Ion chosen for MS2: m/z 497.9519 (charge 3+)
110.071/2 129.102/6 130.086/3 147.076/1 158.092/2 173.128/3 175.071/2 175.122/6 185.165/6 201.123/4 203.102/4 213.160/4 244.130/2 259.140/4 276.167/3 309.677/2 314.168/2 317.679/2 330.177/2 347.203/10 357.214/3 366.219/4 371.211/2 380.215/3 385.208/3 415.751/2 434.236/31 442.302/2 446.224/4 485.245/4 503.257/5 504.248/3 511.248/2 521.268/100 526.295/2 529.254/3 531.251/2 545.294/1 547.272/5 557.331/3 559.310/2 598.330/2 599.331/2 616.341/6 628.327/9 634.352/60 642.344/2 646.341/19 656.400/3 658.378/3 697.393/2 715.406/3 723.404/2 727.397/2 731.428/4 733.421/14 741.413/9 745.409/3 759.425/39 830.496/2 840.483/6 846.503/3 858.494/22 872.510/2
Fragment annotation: y2 +TR = 276.17 | y3 +A = 347.20 | y4 +S = 434.24 | y5 +S = 521.27 | y6 +L = 634.35 | y6^2 = 317.68 | y7 +V = 733.42 | y8 +L = 846.50 | b2 +TT = 203.10 | b4 +DK = 446.22 | b5 +T = 547.27 | b6 +V = 646.34 | b7 +L = 759.43 | b7^2 = 380.22 | b8 +V = 858.49 | y1-17 = 158.09 | y2-17 = 259.14 | y3-17 = 330.18 | y5-18 = 503.26 | y6-18 = 616.34 | y7-18 = 715.41 | b6-18 = 628.33 | b7-18 = 741.41 | b7-18^2 = 371.21 | b8-18 = 840.48 | a7 = 731.43 | a8 = 830.50 | int SS-28 = 147.08 | int TV-28 = 173.13 | int SS = 175.07 | int VL-28 = 185.17 | int TV = 201.12 | int VL = 213.16 | int DK = 244.13 | int KTVL = 442.30
Best hit: TTDKTVLVLSSATR
Reliability: secure, 99%
Theoretical neutral mass: 1490.8304 Da
Precursor mass error: +2.3 ppm
Cleavages seen: 10 of 13
Source protein: beta-galactosidase (Amuc_0824, B2UQC2)
Location: 1055-1068
Protein's organism: Akkermansia muciniphila
Neutral mass: 1490.834 Da
Order not fixed by the main ion series: D3-K4, T13-R14

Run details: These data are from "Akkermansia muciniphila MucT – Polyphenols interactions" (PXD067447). The sample was obtained from Akkermansia muciniphila ATCC BAA-835. Sample details: strain: MucT (ATCC BAA-835); material: cells; medium: basal medium; treatment: vehicle control; time: 12 h. Enzymatic digestion was performed using trypsin. Fragmentation was carried out by HCD, with Orbitrap Exploris 480 as the instrument.